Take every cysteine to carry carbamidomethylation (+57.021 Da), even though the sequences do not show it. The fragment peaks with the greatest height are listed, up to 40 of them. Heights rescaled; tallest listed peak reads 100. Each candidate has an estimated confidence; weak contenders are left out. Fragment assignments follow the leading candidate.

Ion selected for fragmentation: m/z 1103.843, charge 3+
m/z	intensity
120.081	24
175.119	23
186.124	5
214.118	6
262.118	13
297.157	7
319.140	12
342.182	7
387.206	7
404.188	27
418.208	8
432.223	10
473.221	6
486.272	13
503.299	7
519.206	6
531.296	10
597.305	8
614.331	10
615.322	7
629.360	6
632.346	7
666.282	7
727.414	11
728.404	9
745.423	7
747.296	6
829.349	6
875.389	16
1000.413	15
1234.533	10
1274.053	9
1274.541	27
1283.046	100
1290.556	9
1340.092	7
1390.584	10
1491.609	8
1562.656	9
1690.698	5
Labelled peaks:
imm. F: 120.081
y1+: 175.119
NV-CO internal: 186.124
NV internal: 214.118
FN internal: 262.118
GFN internal: 319.140
PPF internal: 342.182
y3+: 404.188
GFNV internal: 418.208
b4+: 432.223
PPFM internal: 473.221
a5+: 503.299
b5+: 531.296
b6-H2O+: 614.331
b6-NH3+: 615.322
b6+: 632.346
y5+: 666.282
b7-H2O+: 727.414
b7-NH3+: 728.404
b7+: 745.423
PPFMCN internal: 747.296
y6+: 829.349
y8+: 1000.413
y20++: 1234.533
y21-H2O++: 1274.053
y21-NH3++: 1274.541
y21++: 1283.046
y11+: 1390.584
y12+: 1491.609
y13+: 1562.656
y14+: 1690.698
Peptide: LGFNVTLPPFMCNKQATDFQGNYFDNDR
Match confidence: firm, 99%
Mods: only the fixed ones; Chemical formula: C147H213N39O45S2; Share of listed intensity explained: 84%; Observed mass: 3308.507 Da; Stretches of unproven order: L1-N4, P9-K14, D18-Q20, G21-N22, F24-D25, N26-D27

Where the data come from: Sample conditions: run type: standard. Peptide fragmentation: HCD. No biological sample was used; the peptides were synthesised.